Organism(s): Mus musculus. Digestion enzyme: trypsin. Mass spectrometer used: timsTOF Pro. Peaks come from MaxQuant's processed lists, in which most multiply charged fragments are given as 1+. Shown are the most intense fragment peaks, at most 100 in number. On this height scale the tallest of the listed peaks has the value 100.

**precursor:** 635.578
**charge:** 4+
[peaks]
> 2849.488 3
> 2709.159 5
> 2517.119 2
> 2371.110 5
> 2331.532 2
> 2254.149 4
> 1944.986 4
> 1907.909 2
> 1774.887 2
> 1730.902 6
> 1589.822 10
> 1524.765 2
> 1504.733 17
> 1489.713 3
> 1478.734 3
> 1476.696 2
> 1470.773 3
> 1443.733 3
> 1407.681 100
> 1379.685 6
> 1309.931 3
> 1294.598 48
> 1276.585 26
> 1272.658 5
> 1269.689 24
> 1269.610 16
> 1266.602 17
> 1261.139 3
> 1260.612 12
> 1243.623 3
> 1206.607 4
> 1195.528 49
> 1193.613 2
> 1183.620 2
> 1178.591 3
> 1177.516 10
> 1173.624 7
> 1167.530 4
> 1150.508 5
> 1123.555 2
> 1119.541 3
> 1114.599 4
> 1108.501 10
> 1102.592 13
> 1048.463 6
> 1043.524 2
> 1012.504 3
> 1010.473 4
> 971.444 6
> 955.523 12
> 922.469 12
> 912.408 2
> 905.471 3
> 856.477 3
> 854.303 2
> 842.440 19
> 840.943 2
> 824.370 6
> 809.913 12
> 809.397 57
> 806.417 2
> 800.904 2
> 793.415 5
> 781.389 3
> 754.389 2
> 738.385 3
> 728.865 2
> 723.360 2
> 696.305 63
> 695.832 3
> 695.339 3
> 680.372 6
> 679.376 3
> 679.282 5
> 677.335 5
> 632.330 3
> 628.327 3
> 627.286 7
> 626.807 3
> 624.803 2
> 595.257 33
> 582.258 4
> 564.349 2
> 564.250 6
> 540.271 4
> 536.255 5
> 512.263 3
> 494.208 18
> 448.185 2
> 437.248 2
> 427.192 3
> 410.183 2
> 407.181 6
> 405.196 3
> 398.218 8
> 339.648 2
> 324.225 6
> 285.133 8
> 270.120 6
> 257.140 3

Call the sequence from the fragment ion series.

The precursor at m/z 635.578 with charge 4+ has a neutral mass of 2538.283 Da.

y series from the C-terminal end, starting value H2O + H+ (19.018):
y2 270.120: +251.102 = possibly H + N
y3 407.181: +137.061 = H
y4 494.208: +87.027 = S
y5 595.257: +101.049 = T
y6 696.305: +101.048 = T
y7 809.397: +113.092 = L/I
y8 922.469: +113.072 = L/I
Subtract the last y ion from the whole peptide (MH+): 1616.82 = an open gap

The b ions, taken from the N-terminus, build up from a proton (1.007):
b2 285.133: +284.126 = possibly F + H
b3 398.218: +113.085 = L/I
b4 512.263: +114.045 = N
b5 627.286: +115.023 = D
b 971.444: +344.158 = an open gap
b 1108.501: +137.057 = H
b 1195.528: +87.027 = S
b 1294.598: +99.070 = V
b 1407.681: +113.083 = L/I
b 1504.733: +97.052 = P
b 1730.902: +226.169 = maybe L/I + L/I

The complement of y 922.469 lies 113.10 from b 1504.733: L/I

Together the steps give <284.126>LND<344.158>HSVLPLLLTTSH<251.102>, with each open stretch written as its mass. I and L are not distinguished.

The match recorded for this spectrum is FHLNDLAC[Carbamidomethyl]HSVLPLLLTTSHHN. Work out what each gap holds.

- FH: calculated 284.127, observed 284.126
- LAC[Carbamidomethyl]: calculated 344.152, observed 344.158
- HN: calculated 251.102, observed 251.102
The peptide's calculated mass is 2538.280 Da.

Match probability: 0.99
Annotation:
270.120 → y2
407.181 → y3
494.208 → y4
595.257 → y5
696.305 → y6
809.397 → y7
405.196 → y7++
922.469 → y8
285.133 → b2
398.218 → b3
512.263 → b4
627.286 → b5
971.444 → b8
1108.501 → b9
1195.528 → b10
1294.598 → b11
1407.681 → b12
1504.733 → b13
1730.902 → b15
679.282 → y6-NH3
339.648 → y6-H2O++
1114.599 → y10-H2O
1177.516 → b10-H2O
1276.585 → b11-H2O
695.339 → b12-H2O++
695.832 → b12-NH3++
800.904 → b14-NH3++
257.140 → a2
1167.530 → a10
1266.602 → a11
1379.685 → a12
324.225 → internal-LPL
427.192 → internal-TTSH
437.248 → internal-HSVL